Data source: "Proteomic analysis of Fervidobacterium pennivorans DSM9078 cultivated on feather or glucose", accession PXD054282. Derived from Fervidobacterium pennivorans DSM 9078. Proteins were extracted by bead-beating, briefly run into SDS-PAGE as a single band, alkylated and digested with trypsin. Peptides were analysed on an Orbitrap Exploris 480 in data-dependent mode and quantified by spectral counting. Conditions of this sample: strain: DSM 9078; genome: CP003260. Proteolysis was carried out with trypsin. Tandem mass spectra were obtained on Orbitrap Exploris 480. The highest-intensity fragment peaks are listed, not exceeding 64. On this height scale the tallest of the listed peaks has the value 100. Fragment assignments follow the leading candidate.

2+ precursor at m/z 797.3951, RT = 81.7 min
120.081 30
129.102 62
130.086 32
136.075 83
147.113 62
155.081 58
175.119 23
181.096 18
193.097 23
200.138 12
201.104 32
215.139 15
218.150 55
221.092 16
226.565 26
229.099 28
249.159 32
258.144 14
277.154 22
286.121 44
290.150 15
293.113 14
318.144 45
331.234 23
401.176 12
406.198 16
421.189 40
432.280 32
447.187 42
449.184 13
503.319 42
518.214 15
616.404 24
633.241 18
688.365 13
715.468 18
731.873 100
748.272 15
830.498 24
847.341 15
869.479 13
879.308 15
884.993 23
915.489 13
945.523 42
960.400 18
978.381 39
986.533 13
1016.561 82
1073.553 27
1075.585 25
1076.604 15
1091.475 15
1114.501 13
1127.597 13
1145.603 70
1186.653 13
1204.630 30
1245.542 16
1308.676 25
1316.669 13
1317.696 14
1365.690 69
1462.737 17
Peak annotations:
y1 +K: 147.113
y2 +A: 218.150
y3 +L: 331.234
y4 +T: 432.280
y5 +A: 503.319
y6 +I: 616.404
y7 +V: 715.468
y8 +D: 830.498
y9 +D: 945.523
y10 +A: 1016.561
y11 +E: 1145.603
y12 +Y: 1308.676
y13 +G: 1365.690
y14 +P: 1462.737
y14^2+: 731.873
b2 +MP: 229.099
b3 +G: 286.121
b4 +Y: 449.184
b8: 879.308
b9 +V: 978.381
b10 +I: 1091.475
y1-H2O: 129.102
y1-NH3: 130.086
y2-H2O: 200.138
y11-H2O: 1127.597
b12-H2O: 1245.542
a2: 201.104
a4: 421.189
internal PG: 155.081
internal GY-CO: 193.097
internal TL: 215.139
internal GY: 221.092
internal YE: 293.113
internal PGY: 318.144
internal PGYE: 447.187
imm. Y: 136.075
Ranked matches: {"MPGYEADDVIATLAK": 0.99}
Modifications: none
Chemical formula: C70H112N16O24S
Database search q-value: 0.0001
Source protein: DNA polymerase I (polA, H9UAM5)
Taxon: Fervidobacterium pennivorans
Measured neutral mass: 1592.776 Da